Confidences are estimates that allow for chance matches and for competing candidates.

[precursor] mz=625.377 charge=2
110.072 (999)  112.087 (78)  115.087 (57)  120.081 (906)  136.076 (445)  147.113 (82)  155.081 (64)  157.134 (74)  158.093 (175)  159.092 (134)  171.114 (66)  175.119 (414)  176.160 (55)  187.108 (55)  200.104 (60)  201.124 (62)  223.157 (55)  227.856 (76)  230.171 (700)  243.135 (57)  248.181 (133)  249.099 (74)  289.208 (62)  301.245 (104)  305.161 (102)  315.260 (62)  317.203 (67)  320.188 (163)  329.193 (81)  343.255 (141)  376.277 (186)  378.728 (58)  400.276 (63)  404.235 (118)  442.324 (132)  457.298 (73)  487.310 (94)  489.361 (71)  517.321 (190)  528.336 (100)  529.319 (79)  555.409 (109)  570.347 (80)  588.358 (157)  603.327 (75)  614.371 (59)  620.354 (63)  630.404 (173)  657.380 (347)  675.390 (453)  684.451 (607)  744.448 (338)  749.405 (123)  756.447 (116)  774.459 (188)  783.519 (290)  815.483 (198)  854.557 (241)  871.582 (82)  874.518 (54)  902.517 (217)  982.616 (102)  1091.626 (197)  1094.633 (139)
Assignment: (tmt)-SSLINALFR (prob. 0.99)
Elemental formula: C54[13C]4H97N14[15N]O15
Monoisotopic mass: 1248.7393 Da
Matched intensity: 33%
Bonds covered: 7 of 8
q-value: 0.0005
Observed mass: 1248.739 Da
Order not shown by the fragments: L7-F8
Explained peaks: {"imm(R-NH3)": 112.087, "imm(F)": 120.081, "y1-NH3": 158.093, "y1": 175.119, "tag ion": 230.171, "a1": 289.208, "y2-NH3": 305.161, "b1": 317.203, "b2": 404.235, "b3": 517.321, "y5-NH3": 603.327, "y5": 620.354, "b4": 630.404, "b5": 744.448, "b6": 815.483}

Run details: The biological source of the sample is Drosophila melanogaster. Conditions of this sample: extract: iPOND streptavidin pull-down of EdU-labelled nascent chromatin; multiplexed conditions: EdU pulse and thymidine chase replicates. Peptides were generated by digestion with trypsin. The technique used to fragment the peptides was HCD.